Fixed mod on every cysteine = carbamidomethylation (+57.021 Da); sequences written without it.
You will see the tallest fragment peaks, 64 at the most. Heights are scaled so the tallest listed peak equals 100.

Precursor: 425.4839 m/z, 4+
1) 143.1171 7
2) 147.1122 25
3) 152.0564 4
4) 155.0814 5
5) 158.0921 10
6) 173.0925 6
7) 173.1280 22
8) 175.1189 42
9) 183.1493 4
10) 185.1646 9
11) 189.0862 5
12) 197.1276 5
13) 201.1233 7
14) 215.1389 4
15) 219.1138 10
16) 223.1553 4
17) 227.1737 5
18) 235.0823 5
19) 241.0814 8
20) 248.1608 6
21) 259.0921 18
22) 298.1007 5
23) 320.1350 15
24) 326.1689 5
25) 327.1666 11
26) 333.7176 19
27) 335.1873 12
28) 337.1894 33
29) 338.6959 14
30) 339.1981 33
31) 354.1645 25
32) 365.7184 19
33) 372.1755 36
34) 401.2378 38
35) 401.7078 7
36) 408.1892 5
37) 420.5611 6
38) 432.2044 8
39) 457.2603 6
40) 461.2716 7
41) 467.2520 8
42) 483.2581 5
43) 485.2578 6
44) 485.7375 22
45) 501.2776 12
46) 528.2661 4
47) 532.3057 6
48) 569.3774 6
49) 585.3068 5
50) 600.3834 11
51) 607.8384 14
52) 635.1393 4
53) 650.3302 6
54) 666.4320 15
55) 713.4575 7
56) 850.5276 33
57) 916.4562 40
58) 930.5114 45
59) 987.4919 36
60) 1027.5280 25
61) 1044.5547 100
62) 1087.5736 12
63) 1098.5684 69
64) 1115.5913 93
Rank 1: EELLVANEAAERARK [99%]
Modifications: none
Elemental formula: C71H123N23O25
Theoretical neutral mass: 1697.9060 Da
Precursor error: +0.3 ppm
Intensity explained: 49%
Cleavages seen: 9 of 14
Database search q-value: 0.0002
Neutral mass: 1697.906 Da
Marked peaks:
- y1, 147.11
- y6²⁺, 365.72
- y7²⁺, 401.24
- y8, 930.51
- y9, 1044.55
- y10, 1115.59
- y11²⁺, 607.84
- b2, 259.09
- b3, 372.18
- b4, 485.26
- y9-NH3, 1027.53
- y10-NH3, 1098.57
- b2-H2O, 241.08
- b3-H2O, 354.16
- b4-H2O, 467.25
- internal LL, 227.17

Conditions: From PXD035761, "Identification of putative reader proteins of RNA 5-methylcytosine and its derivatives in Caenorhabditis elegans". Sample species: Caenorhabditis elegans. Recorded for this sample: material: whole worm lysate, RNA bait pulldown; time: gravid adult; medium: NGM plates with E. coli HB101. Digested with trypsin. The data come from Q Exactive. Fragment m/z values are singly charged equivalents where a charge could be assigned, and as recorded otherwise.